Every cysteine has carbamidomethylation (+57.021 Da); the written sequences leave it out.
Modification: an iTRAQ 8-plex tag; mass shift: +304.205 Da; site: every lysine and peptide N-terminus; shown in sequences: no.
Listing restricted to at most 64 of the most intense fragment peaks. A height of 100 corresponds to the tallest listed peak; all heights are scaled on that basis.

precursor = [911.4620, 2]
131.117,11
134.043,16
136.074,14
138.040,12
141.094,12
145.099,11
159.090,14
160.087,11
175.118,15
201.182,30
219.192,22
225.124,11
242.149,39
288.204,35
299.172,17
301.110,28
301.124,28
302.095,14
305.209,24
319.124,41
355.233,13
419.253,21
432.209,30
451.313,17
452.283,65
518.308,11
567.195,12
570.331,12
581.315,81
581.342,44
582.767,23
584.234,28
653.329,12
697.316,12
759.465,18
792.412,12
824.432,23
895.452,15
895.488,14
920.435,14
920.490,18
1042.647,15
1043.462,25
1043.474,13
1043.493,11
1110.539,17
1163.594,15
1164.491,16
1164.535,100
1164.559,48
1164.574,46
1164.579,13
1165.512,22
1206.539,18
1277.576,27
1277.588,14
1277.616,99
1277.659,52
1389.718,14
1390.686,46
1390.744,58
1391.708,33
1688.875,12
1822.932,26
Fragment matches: 134.043 -> y1, 299.172 -> int. LQG, 301.110 -> y3-H2O, 302.095 -> y3-NH3, 305.209 -> tag ion, 319.124 -> y3, 355.233 -> int. ILQ, 432.209 -> y4, 452.283 -> b1, 581.315 -> b2, 697.316 -> int. PNQEDL, 792.412 -> b4, 920.490 -> b5, 1164.559 -> b7, 1277.616 -> b8, 1688.875 -> b12
Possible identities:
  FEPNQEDLILQGD [near certain, 99%]
Mods: only the fixed ones; Error: -0.3 ppm; Measured neutral mass: 1820.909 Da; Specificity: one end was not made by the enzyme

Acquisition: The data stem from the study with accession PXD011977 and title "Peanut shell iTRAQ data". Species sampled: Arachis hypogaea. Conditions of this sample: run type: fraction series; material: shell; extract: high-pH reversed-phase peptide fraction; itraq channels: mixed treatment conditions. Digestion enzyme: trypsin. Spectrometer: TripleTOF 5600.